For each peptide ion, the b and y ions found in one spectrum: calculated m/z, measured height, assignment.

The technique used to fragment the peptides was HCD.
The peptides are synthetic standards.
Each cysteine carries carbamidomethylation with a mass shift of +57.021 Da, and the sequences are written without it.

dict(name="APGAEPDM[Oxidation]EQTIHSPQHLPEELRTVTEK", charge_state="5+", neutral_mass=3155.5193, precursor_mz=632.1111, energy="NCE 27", peak_mz=[147.1128, 169.0972, 226.1186, 297.1557, 377.2031, 401.2190, 423.7558, 426.1983, 438.9136, 484.5999, 559.6370, 588.6477, 601.3248, 614.9407, 634.3340, 638.2780, 652.6354, 657.8668, 672.0287, 705.7113, 726.3963, 791.4117, 838.9520, 840.4235, 853.3779, 911.1167, 1201.6423], intensity=[11, 15, 12, 8, 2, 5, 19, 19, 2, 6, 5, 5, 100, 20, 18, 9, 12, 11, 5, 17, 8, 13, 7, 5, 10, 10, 4], assignment=["y1", "b2", "b3", "b4", "y3", "y10^3", "y7^2", "b5", "y11^3", "y12^3", "y14^3", "y15^3", "y10^2", "b17^3", "y16^3", "b7", "b18^3", "y11^2", "y17^3", "y18^3", "y12^2", "y20^3", "y14^2", "y21^3", "b16^2", "y23^3", "y10"])

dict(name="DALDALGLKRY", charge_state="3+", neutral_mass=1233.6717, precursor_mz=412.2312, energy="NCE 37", peak_mz=[182.0812, 187.0713, 233.6423, 290.1843, 300.1554, 318.6950, 338.1823, 375.2371, 410.7556, 449.2556, 466.2773, 468.2691, 524.8111, 579.3613, 636.3828, 749.4669, 820.5040, 935.5309], intensity=[2, 26, 1, 2, 20, 11, 7, 21, 10, 5, 19, 15, 3, 13, 100, 30, 18, 17], assignment=["y1", "b2", "y3^2", "y4^2", "b3", "y5^2", "y2", "y6^2", "y7^2", "b9^2", "y3", "y8^2", "y9^2", "y4", "y5", "y6", "y7", "y8"])

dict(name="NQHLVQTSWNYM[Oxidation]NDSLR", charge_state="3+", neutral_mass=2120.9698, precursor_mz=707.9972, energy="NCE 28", peak_mz=[175.1190, 243.1088, 288.2030, 296.6637, 360.6930, 375.2350, 376.1738, 380.1677, 411.2169, 454.7329, 457.7055, 490.2620, 493.2518, 514.7269, 547.7725, 592.3202, 604.3049, 604.7940, 607.7666, 651.2826, 686.3256, 701.8065, 720.3787, 751.3403, 821.4265, 908.4584, 914.4036, 940.4414, 1028.4465, 1094.5377, 1208.5807, 1214.5259, 1301.5579, 1371.6440], intensity=[21, 10, 8, 2, 9, 30, 9, 26, 14, 12, 46, 21, 39, 21, 7, 62, 83, 9, 22, 3, 25, 4, 46, 100, 25, 47, 97, 5, 93, 10, 16, 28, 8, 2], assignment=["y1", "b2", "y2", "b5^2", "b6^2", "y3", "y6^2", "b3", "b7^2", "b8^2", "y7^2", "y4", "b4", "y8^2", "b9^2", "b5", "y5", "b10^2", "y9^2", "y10^2", "b11^2", "y11^2", "b6", "y6", "b7", "b8", "y7", "y15^2", "y8", "b9", "b10", "y9", "y10", "b11"])

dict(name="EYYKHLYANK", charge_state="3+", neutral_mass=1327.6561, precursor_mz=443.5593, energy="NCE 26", peak_mz=[147.1128, 261.1557, 293.1132, 304.6738, 332.1928, 361.1689, 373.2032, 437.2507, 495.2562, 518.7823, 534.7611, 584.2715, 591.7825, 600.3140, 608.3402, 721.3304, 745.3992, 873.4941], intensity=[20, 14, 10, 27, 37, 1, 25, 25, 83, 100, 2, 4, 49, 29, 35, 5, 23, 2], assignment=["y1", "y2", "b2", "y5^2", "y3", "b5^2", "y6^2", "y7^2", "y4", "y8^2", "b8^2", "b4", "b9^2", "y9^2", "y5", "b5", "y6", "y7"])

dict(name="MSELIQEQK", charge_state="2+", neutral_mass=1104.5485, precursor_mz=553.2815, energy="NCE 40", peak_mz=[147.1128, 219.0798, 275.1714, 348.1224, 404.2140, 461.2065, 532.2725, 574.2905, 645.3566, 758.4407, 887.4833, 974.5153], intensity=[100, 70, 86, 50, 53, 20, 100, 7, 86, 48, 27, 55], assignment=["y1", "b2", "y2", "b3", "y3", "b4", "y4", "b5", "y5", "y6", "y7", "y8"])

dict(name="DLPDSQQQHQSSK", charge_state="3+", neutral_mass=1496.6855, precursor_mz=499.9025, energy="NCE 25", peak_mz=[147.1128, 229.1183, 234.1448, 293.6508, 321.1768, 326.1711, 421.7094, 449.2354, 485.7387, 528.2300, 529.2547, 586.2944, 586.7682, 635.2946, 714.3529, 842.4115, 970.4701, 1057.5021, 1172.5291], intensity=[1, 10, 1, 1, 1, 1, 1, 1, 1, 1, 8, 1, 7, 100, 1, 1, 1, 1, 1], assignment=["y1", "b2", "y2", "y5^2", "y3", "b3", "y7^2", "y4", "y8^2", "b5", "y9^2", "y5", "y10^2", "y11^2", "y6", "y7", "y8", "y9", "y10"])

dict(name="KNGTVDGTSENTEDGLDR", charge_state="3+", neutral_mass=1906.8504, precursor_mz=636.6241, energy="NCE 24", peak_mz=[175.1190, 290.1459, 352.6641, 387.1931, 403.1880, 430.7090, 460.2514, 495.2303, 500.2827, 524.7307, 552.2518, 568.2467, 575.2784, 602.7756, 615.3097, 672.3311, 704.3210, 773.3788, 805.3687, 860.4108, 919.4116, 989.4534, 1048.4541, 1103.4963, 1135.4862], intensity=[15, 14, 5, 4, 15, 4, 28, 9, 12, 5, 12, 12, 100, 31, 16, 11, 72, 26, 47, 17, 43, 19, 7, 8, 5], assignment=["y1", "y2", "y6^2", "b8^2", "y7^2", "b9^2", "y4", "b10^2", "b5", "y9^2", "b11^2", "y10^2", "y5", "b12^2", "b6", "b7", "y6", "b8", "y7", "b9", "y8", "b10", "y9", "b11", "y10"])

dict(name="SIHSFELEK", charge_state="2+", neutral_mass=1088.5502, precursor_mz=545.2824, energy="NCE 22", peak_mz=[147.1128, 201.1234, 276.1554, 338.1823, 389.2395, 425.2143, 445.2243, 472.2296, 501.7664, 518.2820, 572.2827, 665.3505, 701.3253, 752.3825, 814.4094, 889.4414, 943.4520], intensity=[5, 5, 1, 12, 3, 2, 100, 1, 3, 1, 1, 3, 3, 18, 2, 13, 4], assignment=["y1", "b2", "y2", "b3", "y3", "b4", "y7^2", "b8^2", "y8^2", "y4", "b5", "y5", "b6", "y6", "b7", "y7", "b8"])